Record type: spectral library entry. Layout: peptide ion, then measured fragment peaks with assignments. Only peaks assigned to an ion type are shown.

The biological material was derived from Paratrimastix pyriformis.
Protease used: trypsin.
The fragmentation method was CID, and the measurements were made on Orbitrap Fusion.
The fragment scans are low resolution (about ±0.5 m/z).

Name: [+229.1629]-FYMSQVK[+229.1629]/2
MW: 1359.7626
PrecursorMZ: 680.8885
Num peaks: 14
359.24 14 y1-NH3
376.36 41 y1
377.23 40 b1
475.40 23 y2
540.31 44 b2
603.45 22 y3
643.27 12 a3
671.56 100 precursor-H2O²⁺
690.39 39 y4
821.40 35 y5
886.45 32 b5
887.47 7 b5+i
984.54 73 y6
985.52 47 b6
Confidence in the match: almost certain, 99%